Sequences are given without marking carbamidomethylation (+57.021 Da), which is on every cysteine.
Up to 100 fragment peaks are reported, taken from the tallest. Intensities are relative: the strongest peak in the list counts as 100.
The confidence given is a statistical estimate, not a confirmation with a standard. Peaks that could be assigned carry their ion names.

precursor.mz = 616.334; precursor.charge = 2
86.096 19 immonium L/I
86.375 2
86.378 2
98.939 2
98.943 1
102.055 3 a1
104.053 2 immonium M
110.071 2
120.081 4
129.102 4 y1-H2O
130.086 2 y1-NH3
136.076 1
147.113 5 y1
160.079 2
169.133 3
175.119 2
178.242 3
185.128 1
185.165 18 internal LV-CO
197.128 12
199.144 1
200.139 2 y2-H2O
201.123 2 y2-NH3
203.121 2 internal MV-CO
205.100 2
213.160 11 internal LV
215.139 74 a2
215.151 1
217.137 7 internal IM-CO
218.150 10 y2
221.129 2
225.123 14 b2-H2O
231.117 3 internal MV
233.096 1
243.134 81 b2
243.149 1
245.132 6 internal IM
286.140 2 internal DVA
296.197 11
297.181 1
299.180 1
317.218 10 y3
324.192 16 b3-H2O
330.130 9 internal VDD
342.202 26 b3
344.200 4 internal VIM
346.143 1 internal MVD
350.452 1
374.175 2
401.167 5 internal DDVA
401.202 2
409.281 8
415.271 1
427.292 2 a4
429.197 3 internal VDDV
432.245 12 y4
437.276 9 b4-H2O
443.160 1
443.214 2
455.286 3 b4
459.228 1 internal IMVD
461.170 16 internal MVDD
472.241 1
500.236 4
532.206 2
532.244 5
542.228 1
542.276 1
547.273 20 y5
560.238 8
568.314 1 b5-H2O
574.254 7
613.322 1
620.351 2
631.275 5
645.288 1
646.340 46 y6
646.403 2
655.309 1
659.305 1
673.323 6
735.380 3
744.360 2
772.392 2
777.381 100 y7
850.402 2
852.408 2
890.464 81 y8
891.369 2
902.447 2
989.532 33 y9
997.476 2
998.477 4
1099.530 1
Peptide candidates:
1. ELVIMVDDVAK	0.99
Calculated mass: 1230.6530 Da; Bond coverage: 9 of 10; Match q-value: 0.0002; Observed mass: 1230.653 Da; Stretches of unproven order: E1-L2

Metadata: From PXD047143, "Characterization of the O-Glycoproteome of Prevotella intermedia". The sample derives from Prevotella intermedia ATCC 25611 = DSM 20706. Digestion enzyme: trypsin. Precursors were fragmented using HCD; instrument: Orbitrap Fusion Lumos.